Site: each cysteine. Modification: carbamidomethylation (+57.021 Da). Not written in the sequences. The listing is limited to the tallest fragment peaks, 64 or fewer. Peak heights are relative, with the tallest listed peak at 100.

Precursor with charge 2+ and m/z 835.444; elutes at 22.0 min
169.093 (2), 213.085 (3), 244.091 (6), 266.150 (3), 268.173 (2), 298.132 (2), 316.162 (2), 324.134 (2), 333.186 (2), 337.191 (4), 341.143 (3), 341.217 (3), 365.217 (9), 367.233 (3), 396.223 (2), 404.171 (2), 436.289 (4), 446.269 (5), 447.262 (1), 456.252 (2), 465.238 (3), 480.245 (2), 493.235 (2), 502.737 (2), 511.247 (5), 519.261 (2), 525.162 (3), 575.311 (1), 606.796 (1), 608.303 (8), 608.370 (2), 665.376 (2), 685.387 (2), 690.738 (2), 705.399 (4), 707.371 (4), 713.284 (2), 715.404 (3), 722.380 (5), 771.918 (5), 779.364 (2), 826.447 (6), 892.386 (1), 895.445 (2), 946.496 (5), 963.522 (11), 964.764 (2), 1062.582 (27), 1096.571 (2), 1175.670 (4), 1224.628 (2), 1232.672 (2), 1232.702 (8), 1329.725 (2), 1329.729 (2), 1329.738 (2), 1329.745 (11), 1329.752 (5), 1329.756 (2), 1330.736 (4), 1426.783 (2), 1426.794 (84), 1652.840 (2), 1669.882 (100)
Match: AGDPPGIVQLFEIGTR, probability 0.99
Modified residues: none; Formula: C75H120N20O23; Theoretical neutral mass: 1668.8835 Da; Share of listed intensity explained: 76%; Cleavages seen: 10 of 15; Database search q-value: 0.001; Protein's organism: Halobacterium salinarum
Fragment assignments: internal DP 213.085 | b3 244.091 | y3-NH3 316.162 | y3 333.186 | b4 341.143 | internal IVQ 341.217 | internal PPGI 365.217 | internal PGIV 367.233 | y4 446.269 | y5 575.311 | b7 608.303 | internal PGIVQL 608.370 | y12^2 665.376 | b8 707.371 | y6 722.380 | precursor-H2O^2 826.447 | y8-NH3 946.496 | y8 963.522 | y9 1062.582 | y10 1175.670 | b12 1224.628 | y11 1232.702 | y12 1329.752 | y13 1426.794 | precursor 1669.882

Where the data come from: Sample from Halobacterium salinarum NRC-1. The sample: strain: NRC-1; material: cell envelope extract; extract: cell envelope proteins, tryptic digest. The protein sample was treated with trypsin for digestion. Tandem mass spectra were obtained on maXis.